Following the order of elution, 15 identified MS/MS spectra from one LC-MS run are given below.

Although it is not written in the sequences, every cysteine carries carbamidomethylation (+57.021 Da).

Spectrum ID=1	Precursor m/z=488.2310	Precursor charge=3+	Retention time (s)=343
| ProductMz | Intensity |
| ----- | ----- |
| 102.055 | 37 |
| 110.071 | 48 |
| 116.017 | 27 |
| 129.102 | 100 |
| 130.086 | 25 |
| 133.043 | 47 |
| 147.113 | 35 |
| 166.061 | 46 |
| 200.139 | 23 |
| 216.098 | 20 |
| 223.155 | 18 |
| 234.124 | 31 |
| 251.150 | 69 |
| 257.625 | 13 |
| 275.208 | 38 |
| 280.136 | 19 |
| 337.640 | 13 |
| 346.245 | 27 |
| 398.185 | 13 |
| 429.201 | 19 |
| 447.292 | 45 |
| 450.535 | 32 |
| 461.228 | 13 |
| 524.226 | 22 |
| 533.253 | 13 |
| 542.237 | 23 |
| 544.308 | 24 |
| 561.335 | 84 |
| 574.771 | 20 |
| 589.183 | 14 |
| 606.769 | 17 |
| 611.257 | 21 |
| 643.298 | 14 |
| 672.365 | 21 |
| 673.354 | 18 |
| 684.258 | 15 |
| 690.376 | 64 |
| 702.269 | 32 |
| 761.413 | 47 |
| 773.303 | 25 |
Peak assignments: y1+ +K at 147.11, y2+ +K at 275.21, y3+ +A at 346.25, y4+ +T at 447.29, y5+ +N at 561.34, y6+ +E at 690.38, y7+ +A at 761.41, y8++ +C at 461.23, y10++ +GS at 533.25, y11++ +M(+15.99) at 606.77, y12+++ +H at 450.54, b2+ +IH at 251.15, b3+ +M(+15.99) at 398.19, b5+ +GS at 542.24, b6+ +C at 702.27, b7+ +A at 773.30, y1-H2O+ at 129.10, y1-NH3+ at 130.09, y5-NH3+ at 544.31, y6-H2O+ at 672.37, y6-NH3+ at 673.35, y11-CH4SO++ at 574.77, b5-H2O+ at 524.23, b6-H2O+ at 684.26, a2+ at 223.16, int AK at 200.14, int NT at 216.10, E immonium at 102.06, H immonium at 110.07, C(cam) immonium at 133.04
Match: IHM(+15.99)GSCAENTAKK (prob. 99%)

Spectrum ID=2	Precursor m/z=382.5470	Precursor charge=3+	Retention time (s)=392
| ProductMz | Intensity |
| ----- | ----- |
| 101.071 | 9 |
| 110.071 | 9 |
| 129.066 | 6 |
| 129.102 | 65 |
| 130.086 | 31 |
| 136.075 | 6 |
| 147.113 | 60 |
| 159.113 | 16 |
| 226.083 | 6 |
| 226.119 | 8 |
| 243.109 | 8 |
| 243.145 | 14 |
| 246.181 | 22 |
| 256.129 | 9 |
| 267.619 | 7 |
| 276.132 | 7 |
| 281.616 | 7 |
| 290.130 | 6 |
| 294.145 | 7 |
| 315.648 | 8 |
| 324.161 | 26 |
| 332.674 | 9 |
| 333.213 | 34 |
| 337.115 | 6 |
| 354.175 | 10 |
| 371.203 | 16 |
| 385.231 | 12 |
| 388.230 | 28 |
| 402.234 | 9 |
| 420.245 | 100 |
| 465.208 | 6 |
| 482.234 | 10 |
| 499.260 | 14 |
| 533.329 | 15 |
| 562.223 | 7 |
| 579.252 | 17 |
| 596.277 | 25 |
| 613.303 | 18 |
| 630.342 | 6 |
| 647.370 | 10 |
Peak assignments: y1+ +K at 147.11, y2+ +V at 246.18, y3+ +S at 333.21, y4+ +S at 420.25, y5+ +I at 533.33, y6+ +N at 647.37, b2+ +KN at 243.15, b3+ +Q at 371.20, b4+ +Q at 499.26, b5+ +N at 613.30, y1-H2O+ at 129.10, y1-NH3+ at 130.09, y4-H2O+ at 402.23, y6-NH3+ at 630.34, b2-NH3+ at 226.12, b3-NH3+ at 354.18, b4-NH3+ at 482.23, b5-NH3+ at 596.28, int NQ at 243.11, Q immonium at 101.07
Match: KNQQNISSVK (prob. 99%)

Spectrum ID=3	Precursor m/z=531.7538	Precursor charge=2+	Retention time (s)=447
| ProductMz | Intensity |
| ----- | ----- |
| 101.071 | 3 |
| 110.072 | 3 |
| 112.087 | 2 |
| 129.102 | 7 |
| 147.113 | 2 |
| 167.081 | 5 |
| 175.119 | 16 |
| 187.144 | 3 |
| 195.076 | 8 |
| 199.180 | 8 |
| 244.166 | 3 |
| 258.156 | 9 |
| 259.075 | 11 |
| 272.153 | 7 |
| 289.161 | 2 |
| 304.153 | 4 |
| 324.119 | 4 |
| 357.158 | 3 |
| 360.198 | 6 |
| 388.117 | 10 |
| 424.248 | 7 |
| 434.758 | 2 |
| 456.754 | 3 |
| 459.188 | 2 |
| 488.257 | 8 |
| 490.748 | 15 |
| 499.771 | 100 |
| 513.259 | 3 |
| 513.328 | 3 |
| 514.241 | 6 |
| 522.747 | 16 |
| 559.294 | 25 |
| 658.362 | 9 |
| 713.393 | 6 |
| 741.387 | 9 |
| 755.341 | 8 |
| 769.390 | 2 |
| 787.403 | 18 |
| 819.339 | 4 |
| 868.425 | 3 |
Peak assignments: y1+ +R at 175.12, y2+ +N at 289.16, y3+ +A at 360.20, y4+ +Q at 488.26, y5+ +A at 559.29, y6+ +V at 658.36, y7+ +E at 787.40, y7-H2O+ at 769.39, b2-NH3+ at 259.08, b3-NH3+ at 388.12, a1+ at 101.07, prec-H2O++ at 522.75, R-NH3 immonium at 112.09
Match: QM(+15.99)EVAQANR (prob. 99%)

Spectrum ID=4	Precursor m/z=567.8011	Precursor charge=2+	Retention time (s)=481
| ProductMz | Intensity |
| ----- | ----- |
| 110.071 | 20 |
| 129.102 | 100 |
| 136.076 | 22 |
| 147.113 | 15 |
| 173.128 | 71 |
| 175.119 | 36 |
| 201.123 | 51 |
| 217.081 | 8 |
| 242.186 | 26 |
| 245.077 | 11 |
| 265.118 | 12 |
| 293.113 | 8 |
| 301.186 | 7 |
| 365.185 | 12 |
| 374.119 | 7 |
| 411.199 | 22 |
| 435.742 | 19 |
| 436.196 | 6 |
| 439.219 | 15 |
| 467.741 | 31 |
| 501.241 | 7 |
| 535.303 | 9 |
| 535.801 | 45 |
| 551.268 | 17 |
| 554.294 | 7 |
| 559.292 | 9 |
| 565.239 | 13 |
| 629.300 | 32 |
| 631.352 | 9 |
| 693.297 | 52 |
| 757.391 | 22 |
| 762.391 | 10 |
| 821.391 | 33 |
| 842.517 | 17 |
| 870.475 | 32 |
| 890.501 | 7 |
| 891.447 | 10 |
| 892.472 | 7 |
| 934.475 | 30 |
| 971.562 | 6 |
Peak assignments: y1+ +R at 175.12, y3+ +M(+15.99)N at 436.20, y4+ +E at 565.24, y5+ +Q at 693.30, y6+ +K at 821.39, y6++ at 411.20, y7+ +L at 934.48, y7++ at 467.74, b2+ +TV at 201.12, y4-CH4SO+ at 501.24, y5-CH4SO+ at 629.30, y6-CH4SO+ at 757.39, y7-CH4SO+ at 870.48, y7-CH4SO++ at 435.74, a2+ at 173.13, prec-CH4SO++ at 535.80, prec-NH3++ at 559.29, int LK at 242.19
Match: TVLKQEM(+15.99)NR (prob. 99%)

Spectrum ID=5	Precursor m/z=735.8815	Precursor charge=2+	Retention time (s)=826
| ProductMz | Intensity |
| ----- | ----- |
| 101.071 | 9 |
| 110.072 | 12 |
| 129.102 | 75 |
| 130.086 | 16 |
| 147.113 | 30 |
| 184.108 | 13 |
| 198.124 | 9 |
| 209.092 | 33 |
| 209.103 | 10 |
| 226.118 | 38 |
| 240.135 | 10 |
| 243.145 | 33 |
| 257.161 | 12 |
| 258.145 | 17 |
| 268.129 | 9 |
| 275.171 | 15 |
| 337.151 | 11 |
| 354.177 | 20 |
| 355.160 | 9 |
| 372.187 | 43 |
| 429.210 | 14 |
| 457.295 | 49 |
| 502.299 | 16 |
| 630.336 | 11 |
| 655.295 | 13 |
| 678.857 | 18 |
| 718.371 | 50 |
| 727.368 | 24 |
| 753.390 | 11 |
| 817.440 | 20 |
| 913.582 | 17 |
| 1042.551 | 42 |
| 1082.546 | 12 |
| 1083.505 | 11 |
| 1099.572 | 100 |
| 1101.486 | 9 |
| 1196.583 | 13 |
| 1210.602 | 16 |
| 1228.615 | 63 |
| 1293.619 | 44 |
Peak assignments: y1+ +K at 147.11, y2+ +Q at 275.17, y4+ +NL at 502.30, y6+ +SE at 718.37, y7+ +V at 817.44, y9+ +PQ at 1042.55, y10+ +G at 1099.57, y11+ +E at 1228.62, y12++ +K at 678.86, b2+ +NK at 243.15, b3+ +E at 372.19, b4+ +G at 429.21, b7+ +PQV at 753.39, b10+ +SEN at 1083.51, b11+ +L at 1196.58, y1-H2O+ at 129.10, y1-NH3+ at 130.09, y2-H2O+ at 257.16, y2-NH3+ at 258.15, y10-NH3+ at 1082.55, y11-H2O+ at 1210.60, b2-NH3+ at 226.12, b3-H2O+ at 354.18, b3-NH3+ at 355.16, prec-NH3++ at 727.37, Q immonium at 101.07
Match: NKEGPQVSENLQK (prob. 99%)

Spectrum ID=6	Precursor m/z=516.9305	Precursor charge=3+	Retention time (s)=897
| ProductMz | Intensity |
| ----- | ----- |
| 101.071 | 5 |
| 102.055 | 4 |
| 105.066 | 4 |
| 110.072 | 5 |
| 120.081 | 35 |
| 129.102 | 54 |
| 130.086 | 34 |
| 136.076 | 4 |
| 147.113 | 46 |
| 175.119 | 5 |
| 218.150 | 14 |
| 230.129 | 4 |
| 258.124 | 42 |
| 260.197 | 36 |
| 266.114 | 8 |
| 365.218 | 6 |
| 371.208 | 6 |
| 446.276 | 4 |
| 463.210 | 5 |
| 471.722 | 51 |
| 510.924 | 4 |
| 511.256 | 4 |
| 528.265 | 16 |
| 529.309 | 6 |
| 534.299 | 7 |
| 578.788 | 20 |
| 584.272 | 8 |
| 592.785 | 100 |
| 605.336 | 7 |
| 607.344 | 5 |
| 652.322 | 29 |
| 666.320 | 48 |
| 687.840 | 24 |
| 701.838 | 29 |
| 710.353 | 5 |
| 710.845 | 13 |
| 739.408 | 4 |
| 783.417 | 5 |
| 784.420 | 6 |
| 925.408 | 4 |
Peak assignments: y1+ +K at 147.11, y2+ +A at 218.15, y3+ +F at 365.22, y5+ +LE at 607.34, b7++ at 471.72, b8++ +L at 528.27, b9++ +E at 592.79, b10++ +F at 666.32, b11++ +A at 701.84, y1-H2O+ at 129.10, y1-NH3+ at 130.09, y11-H2O++ at 687.84, b7-NH3+ at 925.41, b7-NH3++ at 463.21, b9-NH3++ at 584.27, prec-H2O+++ at 510.92, prec-NH3+++ at 511.26, Q immonium at 101.07, E immonium at 102.06, F immonium at 120.08
Match: REREQQDLEFAK (prob. 90%)

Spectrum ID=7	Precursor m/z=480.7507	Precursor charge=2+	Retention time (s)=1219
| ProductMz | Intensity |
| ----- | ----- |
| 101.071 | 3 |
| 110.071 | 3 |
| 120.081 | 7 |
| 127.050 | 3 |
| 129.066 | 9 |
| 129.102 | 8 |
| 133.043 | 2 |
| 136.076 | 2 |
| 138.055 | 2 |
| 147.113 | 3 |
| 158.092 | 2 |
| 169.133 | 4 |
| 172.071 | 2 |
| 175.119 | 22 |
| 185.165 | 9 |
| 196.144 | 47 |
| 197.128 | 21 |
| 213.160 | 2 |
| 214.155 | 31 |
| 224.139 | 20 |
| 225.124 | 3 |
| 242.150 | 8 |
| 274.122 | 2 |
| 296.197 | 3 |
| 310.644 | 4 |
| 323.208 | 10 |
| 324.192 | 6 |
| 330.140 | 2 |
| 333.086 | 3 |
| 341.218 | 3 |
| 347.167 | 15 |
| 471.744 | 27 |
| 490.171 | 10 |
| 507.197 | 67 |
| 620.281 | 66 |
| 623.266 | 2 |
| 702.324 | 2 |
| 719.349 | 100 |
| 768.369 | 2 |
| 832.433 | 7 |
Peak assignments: y1+ +R at 175.12, y3+ +GD at 347.17, y4+ +C at 507.20, y5+ +I at 620.28, y5++ at 310.64, y6+ +V at 719.35, y7+ +I at 832.43, b2+ +QI at 242.15, b3+ +V at 341.22, y1-NH3+ at 158.09, y3-NH3+ at 330.14, y4-NH3+ at 490.17, y6-NH3+ at 702.32, b2-H2O+ at 224.14, b2-NH3+ at 225.12, b3-H2O+ at 323.21, b3-NH3+ at 324.19, b7-H2O+ at 768.37, a1+ at 101.07, a2+ at 214.16, prec-H2O++ at 471.74, int IV-CO at 185.17, int IV at 213.16, int IC at 274.12, int CGD at 333.09, C(cam) immonium at 133.04
Match: QIVICGDR (prob. 99%)

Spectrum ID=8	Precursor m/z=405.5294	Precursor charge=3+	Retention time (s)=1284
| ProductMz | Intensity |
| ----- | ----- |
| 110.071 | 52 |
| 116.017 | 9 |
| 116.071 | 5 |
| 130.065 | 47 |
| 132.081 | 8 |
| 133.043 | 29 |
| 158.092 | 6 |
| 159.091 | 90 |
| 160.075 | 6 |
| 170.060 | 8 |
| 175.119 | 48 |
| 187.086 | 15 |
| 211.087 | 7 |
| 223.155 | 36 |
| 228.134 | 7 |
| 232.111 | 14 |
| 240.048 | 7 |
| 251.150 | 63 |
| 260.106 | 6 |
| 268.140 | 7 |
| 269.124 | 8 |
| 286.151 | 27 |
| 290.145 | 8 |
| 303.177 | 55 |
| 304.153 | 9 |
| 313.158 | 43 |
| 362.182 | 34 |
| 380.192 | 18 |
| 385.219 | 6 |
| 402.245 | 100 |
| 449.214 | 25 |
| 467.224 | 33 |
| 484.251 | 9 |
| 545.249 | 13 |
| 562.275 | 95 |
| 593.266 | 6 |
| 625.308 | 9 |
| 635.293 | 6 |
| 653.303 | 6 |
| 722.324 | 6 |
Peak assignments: y1+ +R at 175.12, y2+ +Q at 303.18, y3+ +V at 402.25, y4+ +C at 562.28, b2+ +HL at 251.15, b3+ +E at 380.19, b4+ +S at 467.22, b5+ +W at 653.30, y1-NH3+ at 158.09, y2-NH3+ at 286.15, y3-NH3+ at 385.22, y4-NH3+ at 545.25, b3-H2O+ at 362.18, b4-H2O+ at 449.21, b5-H2O+ at 635.29, a2+ at 223.16, a5+ at 625.31, int VQ at 228.13, int CV-CO at 232.11, int CV at 260.11, H immonium at 110.07, C(cam) immonium at 133.04, W immonium at 159.09
Match: HLESWCVQR (prob. 99%)

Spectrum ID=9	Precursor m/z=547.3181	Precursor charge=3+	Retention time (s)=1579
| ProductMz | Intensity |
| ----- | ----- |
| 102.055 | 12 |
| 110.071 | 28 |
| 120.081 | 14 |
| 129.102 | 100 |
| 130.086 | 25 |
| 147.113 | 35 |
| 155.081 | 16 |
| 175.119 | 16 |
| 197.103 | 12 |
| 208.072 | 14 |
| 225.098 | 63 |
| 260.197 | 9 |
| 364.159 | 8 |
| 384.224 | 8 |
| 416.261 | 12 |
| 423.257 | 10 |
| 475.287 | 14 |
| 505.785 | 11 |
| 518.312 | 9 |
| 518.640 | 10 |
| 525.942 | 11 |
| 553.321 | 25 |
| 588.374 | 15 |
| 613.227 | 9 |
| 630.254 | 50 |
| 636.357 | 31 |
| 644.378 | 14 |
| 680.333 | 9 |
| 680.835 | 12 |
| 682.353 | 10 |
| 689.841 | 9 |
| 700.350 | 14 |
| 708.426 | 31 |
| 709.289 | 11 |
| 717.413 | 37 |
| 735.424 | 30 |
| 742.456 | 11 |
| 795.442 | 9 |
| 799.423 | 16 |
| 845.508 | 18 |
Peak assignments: y1+ +K at 147.11, y2+ +L at 260.20, y4+ +TN at 475.29, y5+ +I at 588.37, y6+ +E at 717.41, y7+ +K at 845.51, y7++ at 423.26, y11++ at 644.38, y12++ +K at 708.43, b2+ +SH at 225.10, b6+ at 682.35, b7+ +I at 795.44, y1-H2O+ at 129.10, y1-NH3+ at 130.09, a2+ at 197.10, E immonium at 102.06, H immonium at 110.07
Match: SHKLESIKEITNLK (prob. 99%)

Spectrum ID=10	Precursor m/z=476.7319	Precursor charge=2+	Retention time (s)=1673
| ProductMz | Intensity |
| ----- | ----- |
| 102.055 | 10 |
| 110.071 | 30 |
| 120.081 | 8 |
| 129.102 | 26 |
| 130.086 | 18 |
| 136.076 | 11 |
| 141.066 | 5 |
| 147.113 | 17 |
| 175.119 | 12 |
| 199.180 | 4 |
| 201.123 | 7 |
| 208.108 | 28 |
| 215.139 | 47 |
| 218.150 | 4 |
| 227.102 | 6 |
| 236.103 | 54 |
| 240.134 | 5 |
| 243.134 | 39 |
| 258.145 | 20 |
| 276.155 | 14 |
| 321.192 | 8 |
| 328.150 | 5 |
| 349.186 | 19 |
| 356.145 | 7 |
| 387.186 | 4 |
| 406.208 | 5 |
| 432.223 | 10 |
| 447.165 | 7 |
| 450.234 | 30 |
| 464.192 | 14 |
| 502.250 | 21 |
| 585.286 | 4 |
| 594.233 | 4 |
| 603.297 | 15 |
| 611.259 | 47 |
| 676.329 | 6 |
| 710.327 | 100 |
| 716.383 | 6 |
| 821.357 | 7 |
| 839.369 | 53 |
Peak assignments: y1+ +R at 175.12, y3+ +CE at 464.19, y4+ +F at 611.26, y5+ +V at 710.33, y6+ +E at 839.37, b2+ +IE at 243.13, y3-NH3+ at 447.17, y4-NH3+ at 594.23, y6-H2O+ at 821.36, a2+ at 215.14, E immonium at 102.06, F immonium at 120.08
Match: IEVFCER (prob. 99%)

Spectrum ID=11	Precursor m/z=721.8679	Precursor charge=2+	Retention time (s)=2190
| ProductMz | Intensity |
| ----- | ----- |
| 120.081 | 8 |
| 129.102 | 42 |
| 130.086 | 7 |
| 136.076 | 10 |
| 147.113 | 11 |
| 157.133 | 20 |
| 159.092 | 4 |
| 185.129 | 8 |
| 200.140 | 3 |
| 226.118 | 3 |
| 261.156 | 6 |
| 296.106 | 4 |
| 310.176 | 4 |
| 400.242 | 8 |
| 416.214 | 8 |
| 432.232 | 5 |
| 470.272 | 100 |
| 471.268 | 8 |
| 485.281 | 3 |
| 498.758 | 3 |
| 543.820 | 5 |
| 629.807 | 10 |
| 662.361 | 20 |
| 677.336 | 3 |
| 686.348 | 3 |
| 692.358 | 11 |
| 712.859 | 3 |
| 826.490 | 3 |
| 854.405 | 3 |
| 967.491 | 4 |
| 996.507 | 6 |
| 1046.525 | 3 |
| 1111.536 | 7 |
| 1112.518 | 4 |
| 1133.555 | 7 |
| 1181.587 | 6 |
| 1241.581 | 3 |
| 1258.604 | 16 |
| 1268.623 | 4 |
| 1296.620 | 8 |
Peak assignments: y1+ +K at 147.11, y2+ +Y at 310.18, y8+ at 996.51, y8++ at 498.76, y9+ +D at 1111.54, y10+ +F at 1258.60, y10++ at 629.81, y11++ +I at 686.35, b2+ +AI at 185.13, b9+ at 1046.53, b10+ +S at 1133.56, b11+ +Y at 1296.62, y1-H2O+ at 129.10, y1-NH3+ at 130.09, y10-NH3+ at 1241.58, y11-H2O++ at 677.34, a2+ at 157.13, a11+ at 1268.62, prec-H2O++ at 712.86, F immonium at 120.08, Y immonium at 136.08
Match: AIFDSLRENSYK (prob. 99%)

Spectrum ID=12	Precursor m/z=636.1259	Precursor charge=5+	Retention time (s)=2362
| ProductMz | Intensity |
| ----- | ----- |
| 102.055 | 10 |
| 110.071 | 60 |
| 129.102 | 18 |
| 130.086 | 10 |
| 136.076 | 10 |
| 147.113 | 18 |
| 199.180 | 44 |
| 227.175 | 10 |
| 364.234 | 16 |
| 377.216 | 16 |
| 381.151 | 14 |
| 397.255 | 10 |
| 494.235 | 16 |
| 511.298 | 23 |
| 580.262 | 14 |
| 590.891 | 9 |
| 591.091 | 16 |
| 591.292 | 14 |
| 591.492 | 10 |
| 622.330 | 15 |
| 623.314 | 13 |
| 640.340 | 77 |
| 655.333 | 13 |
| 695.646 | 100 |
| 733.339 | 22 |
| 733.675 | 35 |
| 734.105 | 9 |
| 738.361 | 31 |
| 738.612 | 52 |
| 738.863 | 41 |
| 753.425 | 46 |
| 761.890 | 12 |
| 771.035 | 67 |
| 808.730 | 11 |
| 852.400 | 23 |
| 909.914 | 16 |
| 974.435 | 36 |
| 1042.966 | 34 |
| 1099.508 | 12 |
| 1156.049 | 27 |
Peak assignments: y1+ +K at 147.11, y3+ +HI at 397.26, y4+ +N at 511.30, y5+ +E at 640.34, y6+ +L at 753.43, y6++ at 377.22, y25^5 at 590.89, b2+ +LI at 227.18, b3+ +H at 364.23, b20++ at 1156.05, b20+++ at 771.04, b21+++ +L at 808.73, y1-H2O+ at 129.10, y1-NH3+ at 130.09, y5-H2O+ at 622.33, y5-NH3+ at 623.31, a2+ at 199.18, int ENH at 381.15, int LENH at 494.24, E immonium at 102.06, H immonium at 110.07, Y immonium at 136.08, y25^5 isotope at 591.09, y25^5 2nd isotope at 591.29, y25^5 3rd isotope at 591.49
Match: LIHEDGIIRPYDRQESEGSDLLENHIK (prob. 90%)

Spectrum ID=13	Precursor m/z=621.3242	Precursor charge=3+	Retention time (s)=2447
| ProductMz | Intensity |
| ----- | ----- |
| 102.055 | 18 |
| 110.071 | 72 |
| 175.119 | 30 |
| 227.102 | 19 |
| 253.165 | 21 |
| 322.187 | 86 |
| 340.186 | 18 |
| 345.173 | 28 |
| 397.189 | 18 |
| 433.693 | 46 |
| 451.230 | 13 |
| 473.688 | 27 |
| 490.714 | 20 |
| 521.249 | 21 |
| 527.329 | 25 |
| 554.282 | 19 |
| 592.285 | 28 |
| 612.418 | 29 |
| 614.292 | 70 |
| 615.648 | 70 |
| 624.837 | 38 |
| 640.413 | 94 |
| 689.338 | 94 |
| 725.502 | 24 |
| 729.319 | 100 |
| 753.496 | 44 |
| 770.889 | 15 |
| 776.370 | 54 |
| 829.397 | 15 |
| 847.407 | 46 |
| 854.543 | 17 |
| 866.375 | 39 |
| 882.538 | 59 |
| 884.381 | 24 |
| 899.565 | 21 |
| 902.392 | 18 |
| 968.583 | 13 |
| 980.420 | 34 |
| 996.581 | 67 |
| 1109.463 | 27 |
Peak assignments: y1+ +R at 175.12, y2+ +F at 322.19, y3+ +E at 451.23, y4+ +Y at 614.29, y5+ +D at 729.32, y6+ +H at 866.38, y6++ at 433.69, y7+ +N at 980.42, y7++ at 490.71, y8+ +E at 1109.46, b5+ at 527.33, b6+ +L at 640.41, b7+ +I at 753.50, b8+ +E at 882.54, b9+ +N at 996.58, b11++ +HD at 624.84, b13++ +YE at 770.89, b2-NH3+ at 253.17, a6+ at 612.42, a7+ at 725.50, a8+ at 854.54, a9+ at 968.58, prec-NH3+++ at 615.65, E immonium at 102.06, H immonium at 110.07
Match: LRVTGLIENHDYEFR (prob. 99%)
Likely interfering peptide: PEIVDTCSLASPASVCR, 3+, precursor 621.30. Ions: b2+ at 227.10, b3+ at 340.19, y4+ at 521.25, b5+ at 554.28, y5+ at 592.29, y6+ at 689.34, y7+ at 776.37, y8+ at 847.41, b8+ at 902.39

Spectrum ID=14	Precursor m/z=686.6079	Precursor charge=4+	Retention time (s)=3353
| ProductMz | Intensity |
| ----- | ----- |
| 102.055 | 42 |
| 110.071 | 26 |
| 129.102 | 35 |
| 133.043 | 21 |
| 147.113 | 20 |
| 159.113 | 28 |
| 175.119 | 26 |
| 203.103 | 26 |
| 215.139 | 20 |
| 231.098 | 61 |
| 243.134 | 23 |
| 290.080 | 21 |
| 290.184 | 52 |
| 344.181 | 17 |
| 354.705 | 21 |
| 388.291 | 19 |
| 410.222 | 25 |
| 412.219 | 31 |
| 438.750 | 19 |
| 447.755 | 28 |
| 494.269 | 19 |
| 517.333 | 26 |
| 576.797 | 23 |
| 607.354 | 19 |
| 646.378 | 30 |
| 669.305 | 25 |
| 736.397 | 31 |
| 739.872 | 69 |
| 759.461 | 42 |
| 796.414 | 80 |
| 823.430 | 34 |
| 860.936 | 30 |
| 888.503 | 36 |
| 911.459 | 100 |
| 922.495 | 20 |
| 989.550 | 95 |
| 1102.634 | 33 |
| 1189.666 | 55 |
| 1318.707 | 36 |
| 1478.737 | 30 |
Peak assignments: y1+ +K at 147.11, y3+ +KL at 388.29, y4+ +E at 517.33, y5+ +E at 646.38, y6+ +L at 759.46, y7+ +E at 888.50, y8+ +T at 989.55, y9+ +L at 1102.63, y10+ +S at 1189.67, y11+ +E at 1318.71, y12+ +C at 1478.74, y12++ at 739.87, y13++ +L at 796.41, y14++ +E at 860.94, y15++ +T at 911.46, b4+ at 494.27, b5+ +L at 607.35, b6+ +E at 736.40, b7+ +S at 823.43, b7++ at 412.22, b8+ +V at 922.50, b10++ +TE at 576.80, y1-H2O+ at 129.10, int TE-CO at 203.10, int LT at 215.14, int TE at 231.10, int LE at 243.13, int CE at 290.08, int TEL at 344.18, E immonium at 102.06, H immonium at 110.07, C(cam) immonium at 133.04
Match: HKEVLESVTELCESLTELEEKLK (prob. 99%)

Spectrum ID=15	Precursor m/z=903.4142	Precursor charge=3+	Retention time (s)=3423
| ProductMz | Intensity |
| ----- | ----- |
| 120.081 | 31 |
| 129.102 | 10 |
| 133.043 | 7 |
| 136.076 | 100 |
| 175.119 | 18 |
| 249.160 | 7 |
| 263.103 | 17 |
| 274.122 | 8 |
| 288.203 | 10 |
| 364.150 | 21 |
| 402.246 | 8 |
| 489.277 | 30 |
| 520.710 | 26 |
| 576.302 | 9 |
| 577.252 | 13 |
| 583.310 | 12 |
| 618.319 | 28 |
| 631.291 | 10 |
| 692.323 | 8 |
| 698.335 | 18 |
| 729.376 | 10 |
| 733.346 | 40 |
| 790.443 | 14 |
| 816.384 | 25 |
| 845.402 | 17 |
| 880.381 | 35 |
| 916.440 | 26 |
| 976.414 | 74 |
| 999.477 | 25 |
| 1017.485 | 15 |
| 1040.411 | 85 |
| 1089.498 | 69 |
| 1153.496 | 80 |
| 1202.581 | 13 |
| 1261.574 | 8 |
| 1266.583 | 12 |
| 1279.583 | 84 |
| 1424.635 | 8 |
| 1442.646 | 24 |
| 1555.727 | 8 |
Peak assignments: y1+ +R at 175.12, y2+ +L at 288.20, y3+ +N at 402.25, y4+ +S at 489.28, y5+ +E at 618.32, y6+ +D at 733.35, y7+ +M(+15.99) at 880.38, y8+ +C at 1040.41, y8++ at 520.71, y9+ +L at 1153.50, y9++ at 577.25, y10+ +I at 1266.58, b5+ at 583.31, b6+ +D at 698.34, b7+ +F at 845.40, b8+ +A at 916.44, b9+ +T at 1017.49, b11+ +FD at 1279.58, b12+ +Y at 1442.65, b13+ +I at 1555.73, y7-CH4SO+ at 816.38, y8-CH4SO+ at 976.41, y9-CH4SO+ at 1089.50, y10-CH4SO+ at 1202.58, b9-H2O+ at 999.48, b11-H2O+ at 1261.57, b11-H2O++ at 631.29, b12-H2O+ at 1424.64, int DF at 263.10, int LC at 274.12, int TFD at 364.15, F immonium at 120.08, C(cam) immonium at 133.04, Y immonium at 136.08
Match: (-17.03)-QITKEDFATFDYILCM(+15.99)DESNLR (prob. 99%)

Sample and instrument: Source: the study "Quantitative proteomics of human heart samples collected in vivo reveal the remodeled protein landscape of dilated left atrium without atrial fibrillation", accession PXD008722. Organism(s): Homo sapiens. Tissue homogenized, TCA precipitated, reduced/alkylated, Lys-C/trypsin in-solution digest, C18 SepPak desalting, high-pH reversed-phase prefractionation into 12 fractions; nano-LC C18 1 h gradient, Q Exactive HF, positive ESI, data-dependent Top12 HCD. Conditions of this sample: material: right atrium biopsy; clinical group: mitral valve regurgitation; fraction: 11. Digestion was done with trypsin. Acquired with HCD fragmentation.